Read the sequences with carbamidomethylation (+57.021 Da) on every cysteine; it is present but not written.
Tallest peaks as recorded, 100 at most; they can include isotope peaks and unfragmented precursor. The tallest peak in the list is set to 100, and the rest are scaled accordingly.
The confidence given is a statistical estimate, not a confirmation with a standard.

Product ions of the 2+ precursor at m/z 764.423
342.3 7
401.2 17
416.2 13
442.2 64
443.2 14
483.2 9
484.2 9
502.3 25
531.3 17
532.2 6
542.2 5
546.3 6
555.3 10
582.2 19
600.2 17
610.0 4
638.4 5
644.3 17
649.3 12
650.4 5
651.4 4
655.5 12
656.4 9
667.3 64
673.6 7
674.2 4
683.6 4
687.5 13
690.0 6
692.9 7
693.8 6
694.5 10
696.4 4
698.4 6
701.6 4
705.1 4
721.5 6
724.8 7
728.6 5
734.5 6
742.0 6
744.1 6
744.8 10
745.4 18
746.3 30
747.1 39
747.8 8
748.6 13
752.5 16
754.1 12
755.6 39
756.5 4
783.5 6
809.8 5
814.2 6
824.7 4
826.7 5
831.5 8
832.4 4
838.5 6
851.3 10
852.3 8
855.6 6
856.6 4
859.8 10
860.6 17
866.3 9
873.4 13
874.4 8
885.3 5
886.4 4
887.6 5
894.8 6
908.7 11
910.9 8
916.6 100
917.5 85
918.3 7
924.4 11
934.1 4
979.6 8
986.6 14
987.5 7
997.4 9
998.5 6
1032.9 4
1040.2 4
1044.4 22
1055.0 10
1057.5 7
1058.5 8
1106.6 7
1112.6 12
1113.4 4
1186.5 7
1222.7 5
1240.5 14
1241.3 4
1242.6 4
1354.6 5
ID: DLIEALQTLDGALR (99%)
Molecular formula: C66H114N18O23
Matched intensity: 21%
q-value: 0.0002
Residues the ladder does not order: D1-I3, G11-A12, L13-R14
Peak labels: y4 (416.2); y5 (531.3); y5 13C (532.2); b5 (542.2); y6 (644.3); b6 (655.5); y7 (745.4); parent-H2O++ (755.6); b7 (783.5); b8-H2O (866.3); y8 (873.4); y8 13C (874.4); b9-H2O (979.6); y9 (986.6); y9 13C (987.5); b9 (997.4); b9 13C (998.5); y10 (1057.5); b10 (1112.6); y11 (1186.5); b12 (1240.5); b12 13C (1241.3)

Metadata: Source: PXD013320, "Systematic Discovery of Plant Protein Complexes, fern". Species sampled: Ceratopteris richardii. The sample: run type: fraction series; material: frond extract; extract: native extract, size exclusion chromatography. The digesting enzyme was trypsin. Measurements were performed with Orbitrap Fusion as the instrument. Fragment masses are of low resolution, good to about 0.5 m/z.